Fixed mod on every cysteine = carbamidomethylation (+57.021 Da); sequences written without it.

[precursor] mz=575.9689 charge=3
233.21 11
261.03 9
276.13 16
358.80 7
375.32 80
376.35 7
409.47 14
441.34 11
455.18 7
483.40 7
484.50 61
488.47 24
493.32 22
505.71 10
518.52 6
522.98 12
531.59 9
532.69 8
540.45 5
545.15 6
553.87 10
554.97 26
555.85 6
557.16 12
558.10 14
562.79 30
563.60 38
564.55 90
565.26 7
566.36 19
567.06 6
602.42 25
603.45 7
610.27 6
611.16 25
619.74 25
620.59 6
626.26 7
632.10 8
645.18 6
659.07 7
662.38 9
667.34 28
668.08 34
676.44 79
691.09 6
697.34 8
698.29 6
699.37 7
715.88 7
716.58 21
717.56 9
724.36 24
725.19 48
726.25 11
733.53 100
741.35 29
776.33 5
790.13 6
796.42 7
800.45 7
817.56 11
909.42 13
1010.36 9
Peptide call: FIDLHDPATNNLVTR
Confidence: 0.99
Next best: none
Modified residues: none | Calculated mass: 1724.8846 Da | Precursor mass error: +0.2 ppm | Intensity explained: 43% | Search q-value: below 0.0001 | Residues the ladder does not order: D3-H5, P7-A8, T14-R15
What each peak is:
y2	276.13
y3	375.32
y4	488.47
y5	602.42
y6	716.58
y6++	358.80
y7	817.56
y7++	409.47
y9++	493.32
y13++	733.53
y14++	790.13
b2	261.03
b5	626.26
b6	741.35
b8	909.42
b9	1010.36
b9++	505.71
b10++	562.79
y6-NH3	699.37
y7-NH3	800.45
b10-H2O++	553.87
a2	233.21
y11++ or b11++	619.74
y5 iso1	603.45
y6 iso1	717.56

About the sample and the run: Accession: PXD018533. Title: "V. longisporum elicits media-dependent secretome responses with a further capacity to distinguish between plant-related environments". Organism of origin: Verticillium longisporum. Protease for the digest: trypsin. Spectra from LTQ Orbitrap Velos, fragmentation method CID. Fragment tolerance: 0.5 m/z.